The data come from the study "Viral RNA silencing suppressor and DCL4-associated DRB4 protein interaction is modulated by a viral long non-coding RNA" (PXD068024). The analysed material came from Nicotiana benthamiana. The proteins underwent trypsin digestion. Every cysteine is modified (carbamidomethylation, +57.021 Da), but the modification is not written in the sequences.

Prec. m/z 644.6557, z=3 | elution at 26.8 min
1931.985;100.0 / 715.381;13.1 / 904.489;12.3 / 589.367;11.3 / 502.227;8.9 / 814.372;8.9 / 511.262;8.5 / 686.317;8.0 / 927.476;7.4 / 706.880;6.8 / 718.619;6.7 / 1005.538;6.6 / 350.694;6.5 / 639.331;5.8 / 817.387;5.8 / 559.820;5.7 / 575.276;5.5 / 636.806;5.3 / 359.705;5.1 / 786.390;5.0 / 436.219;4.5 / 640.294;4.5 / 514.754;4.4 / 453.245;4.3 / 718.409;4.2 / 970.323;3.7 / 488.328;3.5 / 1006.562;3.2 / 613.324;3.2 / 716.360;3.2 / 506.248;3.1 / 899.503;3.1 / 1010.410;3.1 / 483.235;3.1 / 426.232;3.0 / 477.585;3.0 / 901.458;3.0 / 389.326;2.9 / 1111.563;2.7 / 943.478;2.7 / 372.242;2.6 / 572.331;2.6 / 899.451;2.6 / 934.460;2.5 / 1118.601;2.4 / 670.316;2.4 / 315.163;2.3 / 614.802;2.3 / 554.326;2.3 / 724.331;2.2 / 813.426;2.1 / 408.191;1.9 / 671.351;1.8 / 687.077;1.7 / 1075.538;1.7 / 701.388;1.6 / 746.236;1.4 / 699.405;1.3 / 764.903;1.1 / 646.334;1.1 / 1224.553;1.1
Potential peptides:
  (-17.03)-QFKDPSQITWETVNKK (probable, 90%)
PTMs: cyclisation to pyroglutamate on the N-terminus
Theoretical neutral mass: 1930.9789 Da
Intensity explained: 56%
Bonds covered: 8 of 15
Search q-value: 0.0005
Precursor neutral mass: 1930.945 Da
Explained peaks: {"y6++": 359.705, "internal PSQI": 426.232, "y4": 488.328, "b4": 502.227, "b9-NH3++": 506.248, "b9++": 514.754, "y9++": 559.820, "y5-NH3": 572.331, "y5": 589.367, "b6": 686.317, "y6-NH3": 701.388, "y12-H2O++": 706.880, "y6": 718.409, "b7": 814.372, "y7": 904.489, "y8": 1005.538, "y9": 1118.601, "precursor": 1931.985}